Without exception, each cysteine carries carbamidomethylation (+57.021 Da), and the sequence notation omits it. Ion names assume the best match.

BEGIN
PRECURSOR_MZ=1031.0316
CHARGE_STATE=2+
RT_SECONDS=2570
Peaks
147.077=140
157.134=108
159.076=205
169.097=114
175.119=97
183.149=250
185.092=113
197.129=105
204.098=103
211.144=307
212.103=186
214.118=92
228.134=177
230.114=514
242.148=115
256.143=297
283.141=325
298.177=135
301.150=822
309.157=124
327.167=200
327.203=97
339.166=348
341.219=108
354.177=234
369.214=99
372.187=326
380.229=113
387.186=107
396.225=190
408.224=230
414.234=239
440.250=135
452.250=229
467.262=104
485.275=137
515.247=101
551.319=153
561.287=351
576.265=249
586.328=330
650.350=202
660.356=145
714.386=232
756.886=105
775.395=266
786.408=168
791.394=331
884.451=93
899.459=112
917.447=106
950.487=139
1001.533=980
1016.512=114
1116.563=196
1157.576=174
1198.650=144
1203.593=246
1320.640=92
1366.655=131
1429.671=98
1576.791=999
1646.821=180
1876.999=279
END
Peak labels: 561.287 (y5); 660.356 (y6 +V); 791.394 (y7 +M); 1001.533 (y9 +PI); 1116.563 (y10 +D); 1203.593 (y11 +S); 1366.655 (y12 +Y); 1576.791 (y14 +PI); 159.076 (b2 +SA); 230.114 (b3 +A); 301.150 (b4 +A); 414.234 (b5 +I); 485.275 (b6 +A); 1157.576 (b12); 387.186 (y3-H2O); 212.103 (b3-H2O); 283.141 (b4-H2O); 396.225 (b5-H2O); 467.262 (b6-H2O); 169.097 (internal-AP); 183.149 (internal-PI-CO); 211.144 (internal-PI); 214.118 (internal-AAA); 327.203 (internal-AAAI); 576.265 (internal-PIYSD)
Hits:
1. SAAAIAPIYSDPIMVGVEEK - 99%
Mods: none
Chemical formula: C92H149N21O30S
Monoisotopic mass: 2060.0500 Da
Explained intensity: 54%
Bond coverage: 13 of 19
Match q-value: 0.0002
Precursor neutral mass: 2060.049 Da

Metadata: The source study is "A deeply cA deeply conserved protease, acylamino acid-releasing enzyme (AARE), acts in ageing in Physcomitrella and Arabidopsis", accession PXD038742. The study examines the role of acylamino acid-releasing enzymes (AARE), proteases acting on oxidized proteins, in plant ageing in the moss Physcomitrella and in Arabidopsis. Proteomics here covers immunoprecipitations of Citrine-tagged PpAARE isoforms from Physcomitrella protonema to identify the tagged protein and its interaction partners, including other AARE isoforms. Conditions of this sample: organism: Physcomitrella patens. Digestion: trypsin. The instrument was Q Exactive.